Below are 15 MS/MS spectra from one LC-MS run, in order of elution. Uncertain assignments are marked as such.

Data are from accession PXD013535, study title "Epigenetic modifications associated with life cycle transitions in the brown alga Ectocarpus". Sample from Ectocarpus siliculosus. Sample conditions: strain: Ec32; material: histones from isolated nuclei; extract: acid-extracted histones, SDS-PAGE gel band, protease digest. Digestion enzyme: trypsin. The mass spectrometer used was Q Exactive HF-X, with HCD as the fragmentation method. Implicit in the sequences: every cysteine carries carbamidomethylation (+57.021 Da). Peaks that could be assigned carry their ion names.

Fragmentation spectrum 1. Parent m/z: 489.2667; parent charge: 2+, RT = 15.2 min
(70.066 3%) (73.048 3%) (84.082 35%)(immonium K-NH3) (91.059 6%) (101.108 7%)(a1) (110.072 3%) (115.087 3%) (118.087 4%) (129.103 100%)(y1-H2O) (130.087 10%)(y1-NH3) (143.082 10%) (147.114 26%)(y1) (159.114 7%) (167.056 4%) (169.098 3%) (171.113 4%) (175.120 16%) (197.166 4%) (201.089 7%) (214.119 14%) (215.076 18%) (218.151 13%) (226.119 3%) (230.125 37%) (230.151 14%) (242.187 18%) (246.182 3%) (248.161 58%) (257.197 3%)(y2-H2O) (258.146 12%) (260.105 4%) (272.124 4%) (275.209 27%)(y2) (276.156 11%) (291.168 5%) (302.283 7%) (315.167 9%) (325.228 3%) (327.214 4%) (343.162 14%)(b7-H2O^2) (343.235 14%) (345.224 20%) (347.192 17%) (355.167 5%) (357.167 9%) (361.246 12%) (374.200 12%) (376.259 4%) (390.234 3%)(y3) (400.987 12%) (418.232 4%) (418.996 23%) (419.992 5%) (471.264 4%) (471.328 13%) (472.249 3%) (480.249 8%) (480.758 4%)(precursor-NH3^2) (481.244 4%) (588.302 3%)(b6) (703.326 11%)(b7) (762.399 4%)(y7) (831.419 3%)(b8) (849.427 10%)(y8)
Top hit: KSVGTDDKK
Reliability: more likely than not, 75%
Lower-ranked matches: something unlisted [less likely, 25%]

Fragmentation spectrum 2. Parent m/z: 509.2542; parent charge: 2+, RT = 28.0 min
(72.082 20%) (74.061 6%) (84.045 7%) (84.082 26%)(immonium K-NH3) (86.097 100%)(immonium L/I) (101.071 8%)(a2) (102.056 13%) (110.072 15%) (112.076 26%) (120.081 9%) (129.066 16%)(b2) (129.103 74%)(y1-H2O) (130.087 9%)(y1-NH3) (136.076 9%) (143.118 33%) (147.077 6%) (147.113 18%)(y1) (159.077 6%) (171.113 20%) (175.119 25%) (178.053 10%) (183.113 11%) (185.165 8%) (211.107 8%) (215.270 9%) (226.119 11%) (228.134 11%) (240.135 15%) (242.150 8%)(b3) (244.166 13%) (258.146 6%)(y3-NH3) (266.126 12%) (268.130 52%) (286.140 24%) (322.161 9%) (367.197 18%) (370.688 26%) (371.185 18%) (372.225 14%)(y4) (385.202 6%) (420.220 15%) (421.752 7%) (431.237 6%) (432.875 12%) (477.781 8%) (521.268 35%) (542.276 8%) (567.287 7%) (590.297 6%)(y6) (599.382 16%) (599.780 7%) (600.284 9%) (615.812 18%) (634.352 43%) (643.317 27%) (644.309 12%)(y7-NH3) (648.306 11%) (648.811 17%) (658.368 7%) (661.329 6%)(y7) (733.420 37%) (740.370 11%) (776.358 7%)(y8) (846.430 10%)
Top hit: AGLDAAM[+15.9949]PAGK
Reliability: highly likely, 85%
Lower-ranked matches: something unlisted [less likely, 15%]
Molecular formula: C42H72N12O15S; Backbone bonds with an ion: 6 of 10; From protein: BRO1 domain-containing protein (Esi_0017_0013, D7FMH5)

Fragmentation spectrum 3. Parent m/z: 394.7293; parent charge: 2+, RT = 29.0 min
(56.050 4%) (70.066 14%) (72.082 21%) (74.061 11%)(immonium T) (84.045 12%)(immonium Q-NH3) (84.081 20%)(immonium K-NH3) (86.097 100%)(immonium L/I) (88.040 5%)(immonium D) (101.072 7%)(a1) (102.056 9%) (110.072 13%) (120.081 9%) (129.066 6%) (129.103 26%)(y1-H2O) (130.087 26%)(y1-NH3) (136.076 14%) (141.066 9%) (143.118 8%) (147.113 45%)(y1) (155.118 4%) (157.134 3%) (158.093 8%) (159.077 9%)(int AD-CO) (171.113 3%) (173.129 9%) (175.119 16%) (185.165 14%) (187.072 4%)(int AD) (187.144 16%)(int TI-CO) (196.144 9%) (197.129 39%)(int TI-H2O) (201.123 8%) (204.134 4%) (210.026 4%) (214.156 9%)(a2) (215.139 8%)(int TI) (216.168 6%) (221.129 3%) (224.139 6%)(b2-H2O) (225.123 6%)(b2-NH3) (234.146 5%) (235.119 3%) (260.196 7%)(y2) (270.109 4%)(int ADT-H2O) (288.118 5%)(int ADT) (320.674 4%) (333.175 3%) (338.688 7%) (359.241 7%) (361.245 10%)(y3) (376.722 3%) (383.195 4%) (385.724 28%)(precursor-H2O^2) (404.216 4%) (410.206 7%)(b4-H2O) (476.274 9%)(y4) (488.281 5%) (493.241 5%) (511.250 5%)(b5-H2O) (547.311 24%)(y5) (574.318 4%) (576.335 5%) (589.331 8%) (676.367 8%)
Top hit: QLADTIK
Reliability: highly likely, 95%
Molecular formula: C34H61N9O12; Backbone bonds with an ion: 5 of 6; From protein: Uncharacterized protein (Esi_0009_0144, D8LTS7)

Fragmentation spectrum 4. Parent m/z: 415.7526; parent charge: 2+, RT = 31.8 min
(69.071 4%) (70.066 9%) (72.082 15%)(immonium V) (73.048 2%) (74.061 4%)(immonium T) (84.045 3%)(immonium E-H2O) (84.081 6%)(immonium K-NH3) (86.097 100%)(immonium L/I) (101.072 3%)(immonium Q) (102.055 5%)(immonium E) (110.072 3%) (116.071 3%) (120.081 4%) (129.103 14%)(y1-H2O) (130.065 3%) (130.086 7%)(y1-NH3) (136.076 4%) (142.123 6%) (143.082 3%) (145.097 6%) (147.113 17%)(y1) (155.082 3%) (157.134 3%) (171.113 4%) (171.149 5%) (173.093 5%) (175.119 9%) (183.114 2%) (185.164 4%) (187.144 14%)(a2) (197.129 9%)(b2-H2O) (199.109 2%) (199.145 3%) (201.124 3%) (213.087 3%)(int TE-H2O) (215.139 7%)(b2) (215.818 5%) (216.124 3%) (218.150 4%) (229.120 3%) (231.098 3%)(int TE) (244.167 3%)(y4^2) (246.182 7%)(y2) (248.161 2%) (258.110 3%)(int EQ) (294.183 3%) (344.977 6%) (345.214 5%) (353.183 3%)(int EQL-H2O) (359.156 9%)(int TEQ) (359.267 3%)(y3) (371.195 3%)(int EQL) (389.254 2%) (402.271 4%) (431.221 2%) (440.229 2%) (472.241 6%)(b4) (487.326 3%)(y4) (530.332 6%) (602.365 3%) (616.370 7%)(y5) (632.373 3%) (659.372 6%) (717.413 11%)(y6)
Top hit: ITEQLVK
Reliability: highly likely, 90%
Molecular formula: C37H67N9O12; Backbone bonds with an ion: 6 of 6; From protein: Glycolate Oxidase (GOX, D8LDI6)

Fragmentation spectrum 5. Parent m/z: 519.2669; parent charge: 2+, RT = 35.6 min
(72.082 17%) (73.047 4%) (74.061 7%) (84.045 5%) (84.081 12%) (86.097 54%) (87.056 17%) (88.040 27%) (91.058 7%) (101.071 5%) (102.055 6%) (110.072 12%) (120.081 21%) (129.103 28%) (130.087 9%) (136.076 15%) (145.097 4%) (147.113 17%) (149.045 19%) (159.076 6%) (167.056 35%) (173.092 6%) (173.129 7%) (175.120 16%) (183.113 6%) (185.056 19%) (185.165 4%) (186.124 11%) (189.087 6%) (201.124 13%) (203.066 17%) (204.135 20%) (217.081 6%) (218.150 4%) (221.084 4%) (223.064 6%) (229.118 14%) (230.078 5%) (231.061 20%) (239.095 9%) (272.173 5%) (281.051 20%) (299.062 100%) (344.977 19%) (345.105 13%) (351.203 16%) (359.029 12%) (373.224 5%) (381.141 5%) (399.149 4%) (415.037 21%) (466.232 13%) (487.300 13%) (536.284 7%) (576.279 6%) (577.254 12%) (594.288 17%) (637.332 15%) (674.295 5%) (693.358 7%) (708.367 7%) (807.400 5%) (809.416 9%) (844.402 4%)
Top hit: unidentified

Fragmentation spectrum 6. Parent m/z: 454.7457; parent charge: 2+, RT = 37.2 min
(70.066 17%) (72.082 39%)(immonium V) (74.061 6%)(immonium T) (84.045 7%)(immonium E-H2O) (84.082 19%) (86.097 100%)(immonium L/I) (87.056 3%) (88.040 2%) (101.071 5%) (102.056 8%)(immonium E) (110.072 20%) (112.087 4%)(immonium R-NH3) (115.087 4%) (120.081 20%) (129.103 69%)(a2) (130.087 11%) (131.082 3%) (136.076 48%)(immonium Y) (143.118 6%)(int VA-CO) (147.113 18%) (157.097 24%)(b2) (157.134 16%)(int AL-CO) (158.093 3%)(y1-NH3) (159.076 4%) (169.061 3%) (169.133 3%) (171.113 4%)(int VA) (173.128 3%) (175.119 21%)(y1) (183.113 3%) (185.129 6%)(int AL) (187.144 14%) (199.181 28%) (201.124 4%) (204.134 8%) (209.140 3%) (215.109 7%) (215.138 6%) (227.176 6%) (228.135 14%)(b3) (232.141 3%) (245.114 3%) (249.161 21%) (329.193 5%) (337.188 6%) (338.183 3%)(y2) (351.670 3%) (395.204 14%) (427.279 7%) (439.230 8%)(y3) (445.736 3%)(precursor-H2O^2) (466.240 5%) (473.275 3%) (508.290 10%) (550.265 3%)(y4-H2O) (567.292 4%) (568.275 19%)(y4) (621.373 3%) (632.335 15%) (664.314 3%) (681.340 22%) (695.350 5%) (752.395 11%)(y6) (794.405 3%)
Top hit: GVALETYR
Reliability: highly likely, 85%
Lower-ranked matches: something unlisted [less likely, 15%]
Molecular formula: C40H65N11O13; Backbone bonds with an ion: 6 of 7; From protein: Uncharacterized protein (Esi_0002_0117, D7FQ24)

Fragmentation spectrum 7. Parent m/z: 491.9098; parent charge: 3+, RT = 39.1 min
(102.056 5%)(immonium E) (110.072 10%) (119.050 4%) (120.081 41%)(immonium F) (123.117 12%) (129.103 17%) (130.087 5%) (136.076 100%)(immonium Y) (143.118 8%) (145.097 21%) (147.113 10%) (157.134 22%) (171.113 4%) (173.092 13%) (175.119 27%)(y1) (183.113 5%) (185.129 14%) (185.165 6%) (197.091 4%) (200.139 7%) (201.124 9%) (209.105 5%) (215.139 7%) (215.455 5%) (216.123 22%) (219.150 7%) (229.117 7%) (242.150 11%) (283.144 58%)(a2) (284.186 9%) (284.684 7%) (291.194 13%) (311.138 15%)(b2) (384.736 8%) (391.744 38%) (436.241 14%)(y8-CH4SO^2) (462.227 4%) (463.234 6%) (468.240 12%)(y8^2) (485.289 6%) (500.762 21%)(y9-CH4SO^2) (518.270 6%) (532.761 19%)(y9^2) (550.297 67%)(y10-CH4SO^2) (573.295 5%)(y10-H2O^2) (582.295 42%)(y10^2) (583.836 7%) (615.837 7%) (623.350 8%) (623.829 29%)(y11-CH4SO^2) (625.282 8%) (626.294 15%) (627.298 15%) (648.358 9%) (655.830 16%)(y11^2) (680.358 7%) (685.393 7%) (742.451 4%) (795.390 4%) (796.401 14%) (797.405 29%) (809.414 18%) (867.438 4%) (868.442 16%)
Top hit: YFVEAM[+15.9949]SEGLRR
Reliability: highly likely, 90%
Molecular formula: C64H100N18O20S; Backbone bonds with an ion: 5 of 11; From protein: NADP-dependent 3-hydroxy acid dehydrogenase YdfG (Esi_0000_0399, D8LBE2)

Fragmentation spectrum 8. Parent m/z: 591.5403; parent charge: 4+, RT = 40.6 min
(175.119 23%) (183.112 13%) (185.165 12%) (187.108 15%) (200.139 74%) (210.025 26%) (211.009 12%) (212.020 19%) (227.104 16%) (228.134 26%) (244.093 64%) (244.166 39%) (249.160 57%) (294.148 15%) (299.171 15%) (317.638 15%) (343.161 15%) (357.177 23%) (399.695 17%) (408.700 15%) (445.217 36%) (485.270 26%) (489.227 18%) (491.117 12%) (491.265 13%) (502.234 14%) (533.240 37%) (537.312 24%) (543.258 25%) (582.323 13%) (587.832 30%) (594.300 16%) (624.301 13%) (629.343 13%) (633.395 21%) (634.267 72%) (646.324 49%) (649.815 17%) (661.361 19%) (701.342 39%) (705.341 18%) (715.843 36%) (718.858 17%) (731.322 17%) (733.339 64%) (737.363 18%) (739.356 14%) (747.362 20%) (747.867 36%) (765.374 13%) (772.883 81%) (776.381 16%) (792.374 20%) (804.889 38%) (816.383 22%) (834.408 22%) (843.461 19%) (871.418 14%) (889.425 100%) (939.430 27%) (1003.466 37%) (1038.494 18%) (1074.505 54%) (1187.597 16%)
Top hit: unknown

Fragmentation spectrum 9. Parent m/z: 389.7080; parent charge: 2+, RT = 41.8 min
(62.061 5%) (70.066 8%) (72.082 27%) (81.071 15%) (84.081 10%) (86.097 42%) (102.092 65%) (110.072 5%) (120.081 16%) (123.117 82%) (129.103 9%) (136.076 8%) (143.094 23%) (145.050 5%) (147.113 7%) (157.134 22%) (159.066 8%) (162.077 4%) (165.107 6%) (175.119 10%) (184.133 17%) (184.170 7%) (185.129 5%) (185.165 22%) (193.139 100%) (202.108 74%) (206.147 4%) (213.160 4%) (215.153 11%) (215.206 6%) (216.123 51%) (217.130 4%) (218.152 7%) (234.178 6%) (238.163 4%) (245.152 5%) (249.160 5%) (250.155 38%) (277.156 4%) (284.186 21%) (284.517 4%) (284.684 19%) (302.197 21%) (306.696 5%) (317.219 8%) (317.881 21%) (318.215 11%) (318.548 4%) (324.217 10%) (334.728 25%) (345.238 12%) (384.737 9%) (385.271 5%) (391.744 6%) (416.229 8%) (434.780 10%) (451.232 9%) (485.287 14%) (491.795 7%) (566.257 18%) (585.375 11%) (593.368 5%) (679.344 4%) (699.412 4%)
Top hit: unidentified

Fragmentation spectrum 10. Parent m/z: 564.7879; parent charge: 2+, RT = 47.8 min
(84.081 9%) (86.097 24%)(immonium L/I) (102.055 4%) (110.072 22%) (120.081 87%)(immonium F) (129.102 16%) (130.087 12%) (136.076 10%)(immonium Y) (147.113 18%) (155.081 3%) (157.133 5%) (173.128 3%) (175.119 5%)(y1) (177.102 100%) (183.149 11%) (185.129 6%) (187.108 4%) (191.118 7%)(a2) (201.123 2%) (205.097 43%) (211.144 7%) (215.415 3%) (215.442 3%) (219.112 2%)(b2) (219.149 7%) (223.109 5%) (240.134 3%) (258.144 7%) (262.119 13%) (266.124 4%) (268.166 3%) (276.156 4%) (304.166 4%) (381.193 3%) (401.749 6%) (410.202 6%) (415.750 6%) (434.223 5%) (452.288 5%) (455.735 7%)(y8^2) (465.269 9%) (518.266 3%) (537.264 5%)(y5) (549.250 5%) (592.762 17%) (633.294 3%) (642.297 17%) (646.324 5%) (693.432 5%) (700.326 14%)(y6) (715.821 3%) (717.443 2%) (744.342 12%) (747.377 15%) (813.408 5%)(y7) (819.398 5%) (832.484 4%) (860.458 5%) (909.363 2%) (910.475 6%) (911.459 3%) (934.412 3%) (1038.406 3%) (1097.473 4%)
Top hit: AFPLYSSTSR
Reliability: highly likely, 85%
Lower-ranked matches: something unlisted [less likely, 15%]
Molecular formula: C51H77N13O16; Backbone bonds with an ion: 5 of 9; From protein: Cytosol aminopeptidase domain-containing protein (Esi_0000_0602, D8LBR4)
Likely also present: GFGFVSYDNRDSAEK, charge 3, m/z 564.59; its peaks: y1 147.11, b2 205.10, b3 262.12, y2 276.16, y4 434.22, y5 549.25, y7 819.40

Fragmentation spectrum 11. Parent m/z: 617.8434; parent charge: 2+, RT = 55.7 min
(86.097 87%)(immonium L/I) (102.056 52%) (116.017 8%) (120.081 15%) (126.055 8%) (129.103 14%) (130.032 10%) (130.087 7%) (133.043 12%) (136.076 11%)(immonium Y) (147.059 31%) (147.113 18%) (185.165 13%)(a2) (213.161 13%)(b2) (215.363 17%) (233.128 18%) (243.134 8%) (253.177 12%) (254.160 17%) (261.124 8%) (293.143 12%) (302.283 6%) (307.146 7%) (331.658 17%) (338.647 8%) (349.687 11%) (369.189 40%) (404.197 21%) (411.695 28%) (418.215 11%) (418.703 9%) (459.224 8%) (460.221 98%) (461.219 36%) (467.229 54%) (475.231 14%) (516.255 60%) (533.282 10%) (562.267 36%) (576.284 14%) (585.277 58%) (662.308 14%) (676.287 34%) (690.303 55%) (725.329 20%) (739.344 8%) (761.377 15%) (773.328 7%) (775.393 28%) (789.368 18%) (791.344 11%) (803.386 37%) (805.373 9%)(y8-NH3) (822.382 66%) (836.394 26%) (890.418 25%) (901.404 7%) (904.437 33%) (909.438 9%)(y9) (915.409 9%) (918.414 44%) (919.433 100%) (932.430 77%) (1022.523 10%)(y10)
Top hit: LVLSDGVAYAAR
Reliability: less likely, 25%
Lower-ranked matches: something unlisted [more likely than not, 75%]

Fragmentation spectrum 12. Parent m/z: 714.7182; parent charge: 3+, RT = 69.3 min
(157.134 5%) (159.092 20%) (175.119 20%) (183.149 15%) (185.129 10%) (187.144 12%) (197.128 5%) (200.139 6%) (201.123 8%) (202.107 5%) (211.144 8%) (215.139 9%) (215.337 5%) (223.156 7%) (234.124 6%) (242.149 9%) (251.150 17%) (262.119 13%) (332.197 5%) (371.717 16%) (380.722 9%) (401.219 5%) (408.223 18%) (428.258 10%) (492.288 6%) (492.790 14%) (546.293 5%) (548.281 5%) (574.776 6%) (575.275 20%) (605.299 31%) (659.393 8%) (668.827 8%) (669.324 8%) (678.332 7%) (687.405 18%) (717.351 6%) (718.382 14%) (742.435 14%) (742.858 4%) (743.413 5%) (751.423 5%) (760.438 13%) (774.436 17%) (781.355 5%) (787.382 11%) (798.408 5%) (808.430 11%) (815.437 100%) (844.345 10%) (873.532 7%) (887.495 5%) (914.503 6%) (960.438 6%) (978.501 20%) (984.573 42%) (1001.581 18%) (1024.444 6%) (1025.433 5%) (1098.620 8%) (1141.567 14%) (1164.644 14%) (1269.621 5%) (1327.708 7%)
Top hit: no confident match
Part of the spectrum fits: LAFNPISPGLSSVK, charge 2, m/z 715.41; its peaks: b2 185.13, b3 332.20, y7 687.41, b7 743.41, y8 774.44, y10 984.57, y11 1098.62

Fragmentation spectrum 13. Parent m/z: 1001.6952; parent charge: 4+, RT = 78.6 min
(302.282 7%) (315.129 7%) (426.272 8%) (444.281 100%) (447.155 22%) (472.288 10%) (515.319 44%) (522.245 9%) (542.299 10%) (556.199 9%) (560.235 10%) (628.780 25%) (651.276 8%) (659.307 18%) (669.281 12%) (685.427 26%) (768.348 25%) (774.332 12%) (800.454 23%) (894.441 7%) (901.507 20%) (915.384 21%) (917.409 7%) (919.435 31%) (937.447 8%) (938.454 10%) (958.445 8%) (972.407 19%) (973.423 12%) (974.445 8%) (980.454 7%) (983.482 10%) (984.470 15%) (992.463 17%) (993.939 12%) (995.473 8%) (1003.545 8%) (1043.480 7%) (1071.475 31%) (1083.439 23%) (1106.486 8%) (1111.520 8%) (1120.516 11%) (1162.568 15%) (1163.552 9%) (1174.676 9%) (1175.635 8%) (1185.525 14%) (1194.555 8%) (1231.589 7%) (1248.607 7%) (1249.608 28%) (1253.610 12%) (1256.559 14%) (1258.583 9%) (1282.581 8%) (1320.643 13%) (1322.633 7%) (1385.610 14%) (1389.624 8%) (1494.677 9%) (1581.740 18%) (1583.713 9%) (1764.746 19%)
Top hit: not identified

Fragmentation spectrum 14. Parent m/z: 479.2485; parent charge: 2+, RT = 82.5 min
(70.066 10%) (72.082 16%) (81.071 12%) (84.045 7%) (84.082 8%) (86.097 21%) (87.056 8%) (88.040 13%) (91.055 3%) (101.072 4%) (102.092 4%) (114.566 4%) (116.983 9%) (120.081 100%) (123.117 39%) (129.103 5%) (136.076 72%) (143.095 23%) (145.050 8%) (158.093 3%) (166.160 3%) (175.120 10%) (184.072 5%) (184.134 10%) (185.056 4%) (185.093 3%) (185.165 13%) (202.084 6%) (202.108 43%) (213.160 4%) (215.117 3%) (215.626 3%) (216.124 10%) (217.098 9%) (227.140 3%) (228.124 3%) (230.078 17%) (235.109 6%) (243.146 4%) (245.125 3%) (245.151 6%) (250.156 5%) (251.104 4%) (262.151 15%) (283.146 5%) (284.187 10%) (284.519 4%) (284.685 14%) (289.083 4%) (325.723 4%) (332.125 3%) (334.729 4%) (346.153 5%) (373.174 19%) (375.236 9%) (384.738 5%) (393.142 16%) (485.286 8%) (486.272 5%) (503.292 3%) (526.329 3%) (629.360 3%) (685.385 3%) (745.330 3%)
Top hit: no reliable match

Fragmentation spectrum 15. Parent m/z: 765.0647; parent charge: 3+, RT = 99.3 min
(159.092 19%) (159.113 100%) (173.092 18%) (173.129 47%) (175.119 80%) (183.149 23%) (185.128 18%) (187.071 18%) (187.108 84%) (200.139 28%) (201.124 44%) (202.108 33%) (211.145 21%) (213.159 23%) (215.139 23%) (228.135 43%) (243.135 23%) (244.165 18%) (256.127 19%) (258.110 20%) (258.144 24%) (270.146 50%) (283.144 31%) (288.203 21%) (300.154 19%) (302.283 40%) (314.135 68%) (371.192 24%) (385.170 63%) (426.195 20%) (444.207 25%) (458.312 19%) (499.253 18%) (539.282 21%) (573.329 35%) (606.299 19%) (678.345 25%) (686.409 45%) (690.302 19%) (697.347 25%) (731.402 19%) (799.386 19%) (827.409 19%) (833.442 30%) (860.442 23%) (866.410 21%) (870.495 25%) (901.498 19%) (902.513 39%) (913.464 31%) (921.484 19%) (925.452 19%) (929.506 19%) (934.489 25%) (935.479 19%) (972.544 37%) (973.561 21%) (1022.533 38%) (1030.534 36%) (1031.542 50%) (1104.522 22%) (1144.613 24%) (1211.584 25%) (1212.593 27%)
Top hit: no confident match